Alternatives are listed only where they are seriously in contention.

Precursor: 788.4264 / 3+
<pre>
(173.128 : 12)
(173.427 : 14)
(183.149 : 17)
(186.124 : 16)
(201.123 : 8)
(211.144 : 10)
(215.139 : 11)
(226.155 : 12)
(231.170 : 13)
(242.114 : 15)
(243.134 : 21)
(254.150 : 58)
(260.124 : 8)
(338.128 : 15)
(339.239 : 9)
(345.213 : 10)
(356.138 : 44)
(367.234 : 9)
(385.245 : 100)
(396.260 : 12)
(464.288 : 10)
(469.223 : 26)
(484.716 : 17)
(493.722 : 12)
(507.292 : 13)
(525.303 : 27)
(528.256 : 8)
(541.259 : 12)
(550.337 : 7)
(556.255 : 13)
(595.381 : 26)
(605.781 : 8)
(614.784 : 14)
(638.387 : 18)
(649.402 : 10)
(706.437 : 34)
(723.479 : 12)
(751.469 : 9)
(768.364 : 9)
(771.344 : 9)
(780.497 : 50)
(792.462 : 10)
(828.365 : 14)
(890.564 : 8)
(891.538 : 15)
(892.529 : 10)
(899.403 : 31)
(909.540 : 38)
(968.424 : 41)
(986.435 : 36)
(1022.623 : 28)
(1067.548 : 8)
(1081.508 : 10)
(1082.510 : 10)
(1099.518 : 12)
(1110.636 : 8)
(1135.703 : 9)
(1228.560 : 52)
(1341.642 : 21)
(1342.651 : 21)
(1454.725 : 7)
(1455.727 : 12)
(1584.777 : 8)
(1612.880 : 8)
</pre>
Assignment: MSHISTGGGASLELLEGKPLPGVL (prob. 99%)
Mods: none
Formula: C104H175N27O33S
Theoretical neutral mass: 2362.2566 Da
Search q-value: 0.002
Observed mass: 2362.257 Da
Cleavage: one end was not made by the enzyme
Peak identities: 231.170 is y2, 385.245 is y4, 595.381 is y6, 723.479 is y7, 780.497 is y8, 909.540 is y9, 1022.623 is y10, 1135.703 is y11, 356.138 is b3, 469.223 is b4, 556.255 is b5, 771.344 is b8, 828.365 is b9, 899.403 is b10, 986.435 is b11, 493.722 is b11²⁺, 1099.518 is b12, 1228.560 is b13, 614.784 is b13²⁺, 1341.642 is b14, 1454.725 is b15, 367.234 is y4-H2O, 338.128 is b3-H2O, 968.424 is b11-H2O, 484.716 is b11-H2O²⁺, 1081.508 is b12-H2O, 541.259 is b12-H2O²⁺, 605.781 is b13-H2O²⁺, 528.256 is a5, 173.128 is internal IS-CO, 183.149 is internal PL-CO, 186.124 is internal GK, 201.123 is internal IS, 211.144 is internal PL, 215.139 is internal LE-CO, 226.155 is internal KP, 243.134 is internal LE, 254.150 is internal PGV, 339.239 is internal KPL, 396.260 is internal GKPL, 464.288 is internal PLPGV, 1082.510 is b12-H2O isotope, 1342.651 is b14 isotope, 1455.727 is b15 isotope

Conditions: enzyme=trypsin. Spectra from Orbitrap Fusion, fragmentation method HCD.